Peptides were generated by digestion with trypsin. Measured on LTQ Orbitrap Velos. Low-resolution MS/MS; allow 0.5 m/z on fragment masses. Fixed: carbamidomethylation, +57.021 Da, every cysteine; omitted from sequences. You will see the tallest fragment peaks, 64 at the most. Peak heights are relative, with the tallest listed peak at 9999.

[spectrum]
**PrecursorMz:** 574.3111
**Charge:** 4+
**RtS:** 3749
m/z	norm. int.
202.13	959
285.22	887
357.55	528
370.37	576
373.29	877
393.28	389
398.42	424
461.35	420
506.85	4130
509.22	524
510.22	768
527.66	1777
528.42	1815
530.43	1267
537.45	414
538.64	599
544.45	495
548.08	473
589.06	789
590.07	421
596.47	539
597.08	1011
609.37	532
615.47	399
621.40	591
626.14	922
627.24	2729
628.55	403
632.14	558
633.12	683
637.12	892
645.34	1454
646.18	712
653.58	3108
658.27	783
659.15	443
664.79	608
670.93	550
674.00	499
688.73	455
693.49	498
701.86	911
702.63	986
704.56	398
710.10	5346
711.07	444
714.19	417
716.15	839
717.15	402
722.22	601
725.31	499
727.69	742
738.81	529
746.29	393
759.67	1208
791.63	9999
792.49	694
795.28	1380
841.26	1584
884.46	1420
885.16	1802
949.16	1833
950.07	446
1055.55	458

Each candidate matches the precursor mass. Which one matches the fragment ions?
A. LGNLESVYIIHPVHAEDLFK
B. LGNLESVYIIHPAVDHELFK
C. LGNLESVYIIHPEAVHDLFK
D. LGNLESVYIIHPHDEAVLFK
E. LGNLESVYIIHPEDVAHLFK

Candidate E.

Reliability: high, 99%
Interpreted peaks: b3 at 285.22, b5-H2O at 509.22, b5-NH3 at 510.22, y9 2+ or y13 3+ at 528.42, y4 at 544.45, y10 2+ at 597.08, y5 at 615.47, y11 2+ at 653.58, y12 2+ at 710.10, y13 2+ at 791.63, y14 2+ at 841.26, y15 2+ at 884.46, y16 2+ at 949.16, y9 at 1055.55